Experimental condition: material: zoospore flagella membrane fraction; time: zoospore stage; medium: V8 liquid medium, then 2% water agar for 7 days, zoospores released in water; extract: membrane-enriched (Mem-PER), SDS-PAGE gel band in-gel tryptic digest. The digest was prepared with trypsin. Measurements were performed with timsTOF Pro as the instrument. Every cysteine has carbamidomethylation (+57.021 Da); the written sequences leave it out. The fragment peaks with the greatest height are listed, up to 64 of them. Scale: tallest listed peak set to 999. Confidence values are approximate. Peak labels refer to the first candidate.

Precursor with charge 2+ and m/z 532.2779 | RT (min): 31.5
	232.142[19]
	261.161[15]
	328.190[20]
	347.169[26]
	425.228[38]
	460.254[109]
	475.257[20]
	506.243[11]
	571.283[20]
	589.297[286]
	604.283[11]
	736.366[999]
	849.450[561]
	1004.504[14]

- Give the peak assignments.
  y2+ +GR: 232.142
y3+ +N[+0.9840]: 347.169
y4+ +L: 460.254
y5+ +E: 589.297
y6+ +F: 736.366
y7+ +I: 849.450
y7++: 425.228
b3+ +DVI: 328.190
b4+ +F: 475.257
y5-H2O+: 571.283
internal IF: 261.161

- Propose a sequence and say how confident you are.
  DVIFELN[+0.9840]GR [very high, 99%]

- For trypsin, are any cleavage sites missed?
  No, none.

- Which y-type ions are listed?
  y2, y3, y4, y5, y6 and y7.

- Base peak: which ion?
  m/z 736.366: y6+, the last 6 residues (FELNGR), charge 1+.

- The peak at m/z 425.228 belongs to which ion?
  m/z 425.228 represents y7++, namely the last 7 residues (IFELNGR), charge 2+.